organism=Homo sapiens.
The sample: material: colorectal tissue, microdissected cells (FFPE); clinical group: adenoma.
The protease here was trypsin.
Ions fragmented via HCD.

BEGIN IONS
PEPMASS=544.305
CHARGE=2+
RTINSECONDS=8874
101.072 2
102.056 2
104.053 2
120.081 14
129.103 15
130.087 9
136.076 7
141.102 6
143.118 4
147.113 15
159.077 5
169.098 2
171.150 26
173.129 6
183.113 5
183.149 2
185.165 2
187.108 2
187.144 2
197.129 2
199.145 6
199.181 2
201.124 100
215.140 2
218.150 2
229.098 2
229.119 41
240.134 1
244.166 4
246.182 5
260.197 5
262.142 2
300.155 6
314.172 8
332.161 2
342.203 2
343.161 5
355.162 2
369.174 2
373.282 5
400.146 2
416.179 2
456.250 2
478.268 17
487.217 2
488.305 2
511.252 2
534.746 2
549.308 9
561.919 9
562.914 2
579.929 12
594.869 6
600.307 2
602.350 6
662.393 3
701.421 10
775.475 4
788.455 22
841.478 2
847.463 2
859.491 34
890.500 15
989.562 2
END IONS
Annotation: 147.11 [y_1 +K], 260.20 [y_2 +L], 373.28 [y_3 +L], 488.31 [y_4 +N(+0.98)], 602.35 [y_5 +N], 701.42 [y_6 +V], 788.46 [y_7 +S], 859.49 [y_8 +A], 229.12 [b_2 +DL], 300.16 [b_3 +A], 600.31 [b_6 +SVN], 129.10 [y_1-H2O], 130.09 [y_1-NH3], 841.48 [y_8-H2O], 369.17 [b_4-H2O], 201.12 [a_2], 159.08 [int(AS)], 169.10 [int(SV-H2O)], 187.11 [int(SV)], 342.20 [int(N(+0.98)LL)], 343.16 [int(NN(+0.98)L)], 416.18 [int(SVNN(+0.98))]
Proposed peptides:
#1 DLASVNN(+0.98)LLK | probable, 90%
#2 DLASVN(+0.98)NLLK | outside chance, 10%
The site of the modification is ambiguous.
Molecular formula: C47H82N12O17
Calculated monoisotopic mass: 1086.5921 Da
Backbone bonds with an ion: 8 of 9
Protein: Spectrin alpha chain, non-erythrocytic 1 (SPTAN1, Q13813)
Taxon: Homo sapiens
Residues the ladder does not order: D1-L2